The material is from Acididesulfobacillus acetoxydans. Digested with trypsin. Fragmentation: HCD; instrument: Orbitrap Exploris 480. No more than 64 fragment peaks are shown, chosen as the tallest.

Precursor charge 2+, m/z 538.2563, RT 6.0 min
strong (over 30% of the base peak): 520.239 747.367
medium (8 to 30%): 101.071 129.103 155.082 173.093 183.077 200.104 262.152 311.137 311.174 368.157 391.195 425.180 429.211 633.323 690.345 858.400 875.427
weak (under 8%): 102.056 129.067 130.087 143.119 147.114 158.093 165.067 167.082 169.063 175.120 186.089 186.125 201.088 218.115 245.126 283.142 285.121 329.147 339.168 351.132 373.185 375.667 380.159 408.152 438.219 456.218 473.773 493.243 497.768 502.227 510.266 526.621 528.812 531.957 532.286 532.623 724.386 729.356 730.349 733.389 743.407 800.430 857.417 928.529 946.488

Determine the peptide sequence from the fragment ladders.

The 2+ precursor at m/z 538.2563 corresponds to a neutral mass of 1074.498 Da.

Beginning at water plus a proton (19.018), read the y ions from the C-terminus:
y1 175.120: +156.102 = R
y2 262.152: +87.032 = S
y3 391.195: +129.043 = E
y4 520.239: +129.044 = E
y5 633.323: +113.084 = L/I
y6 690.345: +57.022 = G
y7 747.367: +57.022 = G
y8 875.427: +128.060 = Q
Delta (MH+ - last y): 200.08 = possibly A + E, or C + P

b ions, from the N-terminus, starting at a proton (1.007):
b2 201.088: +200.081 = possibly A + E, or C + P
b3 329.147: +128.059 = Q

These singly charged ions give only part of the sequence: {200.081}QGGLEESR. Mass does not tell L from I, so L stands for either.

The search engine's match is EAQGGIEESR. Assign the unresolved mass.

EA weighs 200.080, for the gap of 200.081.
Its calculated mass is 1074.494 Da, and the precursor gives 1074.498.

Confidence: 99%
Fragment ions: y1 at 175.120, y2 at 262.152, y3 at 391.195, y4 at 520.239, y5 at 633.323, y6 at 690.345, y7 at 747.367, y8 at 875.427, y8 2+ at 438.219, b2 at 201.088, b3 at 329.147, y1-NH3 at 158.093, y2-NH3 at 245.126, y3-H2O at 373.185, y4-H2O at 502.227, y7-H2O at 729.356, y8-H2O at 857.417, y8-NH3 at 858.400, y8-H2O 2+ at 429.211, b2-H2O at 183.077, b3-H2O at 311.137, b4-H2O at 368.157, b5-H2O at 425.180, a1 at 102.056, a2 at 173.093, internal QG at 186.089, internal AQ at 200.104, Imm-Q at 101.071